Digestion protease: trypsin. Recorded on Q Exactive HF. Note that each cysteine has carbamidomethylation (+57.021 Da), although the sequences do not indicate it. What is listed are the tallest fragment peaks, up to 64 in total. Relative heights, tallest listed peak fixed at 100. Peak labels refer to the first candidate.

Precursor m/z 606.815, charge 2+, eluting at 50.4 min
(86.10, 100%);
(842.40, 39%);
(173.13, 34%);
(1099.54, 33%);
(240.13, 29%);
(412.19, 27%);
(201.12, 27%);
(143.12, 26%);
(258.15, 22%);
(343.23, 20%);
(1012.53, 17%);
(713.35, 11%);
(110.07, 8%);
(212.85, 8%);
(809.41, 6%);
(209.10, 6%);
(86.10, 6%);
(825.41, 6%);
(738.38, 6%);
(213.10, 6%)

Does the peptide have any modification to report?
The answer is no.

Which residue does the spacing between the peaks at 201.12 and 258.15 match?
The difference is 57.03, which corresponds to glycine (G), residue mass 57.02.

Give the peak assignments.
86.10 → L/I immonium
110.07 → H immonium
173.13 → a2+
201.12 → b2+
209.10 → int. HA
240.13 → b3-H2O+
258.15 → b3+
412.19 → y4+
713.35 → y7+
842.40 → y8+
1012.53 → y10+
1099.54 → y11+

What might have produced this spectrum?
1. ISGIESTLHAQG | 0.99

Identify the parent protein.
Uncharacterized protein (PWF71_04930, A0AAJ5VD53, Microbacterium maritypicum), residues 229 to 240 (not unique: other genes encoding it, 2).

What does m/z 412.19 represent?
m/z 412.19 is assigned as y4+, that is, the last 4 residues (HAQG), charge 1+.

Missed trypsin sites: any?
No, none.

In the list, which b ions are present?
b2 and b3.